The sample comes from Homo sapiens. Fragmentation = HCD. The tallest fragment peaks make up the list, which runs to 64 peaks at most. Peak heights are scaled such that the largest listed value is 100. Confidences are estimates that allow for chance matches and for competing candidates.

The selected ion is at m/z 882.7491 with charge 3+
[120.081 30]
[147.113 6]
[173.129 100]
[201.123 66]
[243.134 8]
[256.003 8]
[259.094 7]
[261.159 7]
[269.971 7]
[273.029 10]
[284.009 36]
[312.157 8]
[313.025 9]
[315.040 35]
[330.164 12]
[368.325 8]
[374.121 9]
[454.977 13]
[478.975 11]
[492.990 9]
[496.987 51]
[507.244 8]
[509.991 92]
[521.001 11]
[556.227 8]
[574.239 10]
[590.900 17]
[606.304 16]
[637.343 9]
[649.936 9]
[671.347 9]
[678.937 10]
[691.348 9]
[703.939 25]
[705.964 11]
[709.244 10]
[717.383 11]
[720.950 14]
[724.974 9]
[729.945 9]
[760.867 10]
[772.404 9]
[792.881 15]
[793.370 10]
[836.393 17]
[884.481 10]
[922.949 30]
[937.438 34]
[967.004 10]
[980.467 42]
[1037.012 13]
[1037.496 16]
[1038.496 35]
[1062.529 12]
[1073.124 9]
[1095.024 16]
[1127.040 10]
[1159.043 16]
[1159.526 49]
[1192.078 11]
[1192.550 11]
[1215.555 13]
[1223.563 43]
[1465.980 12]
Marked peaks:
- 507.24: y4
- 606.30: y5
- 836.39: y7
- 937.44: y8
- 1038.50: y9
- 792.88: y13^2
- 922.95: y15^2
- 980.47: y16^2
- 1037.01: y17^2
- 1159.04: y19^2
- 1223.56: y20^2
- 201.12: b2
- 330.16: b3
- 574.24: b5
- 671.35: y6-CH4SO
- 1127.04: y19-CH4SO^2
- 312.16: b3-H2O
- 556.23: b5-H2O
- 1192.55: b20-NH3^2
- 173.13: a2
- 243.13: internal-LE
- 259.09: internal-EE
- 261.16: internal-FL
- 374.12: internal-EED
- 120.08: immonium F
Peptide: SLEEDLDFLRDQFTTTEVNM[Oxidation]AR (confidence 99%)
Modifications: oxidation on M20
Calculated mass: 2645.2279 Da
Precursor error: -0.9 ppm
Bonds covered: 11 of 21
Species: Homo sapiens
Order not fixed by the main ion series: S1-L2, E4-D5, F8-L9, R10-F13, T16-E17, N19-R22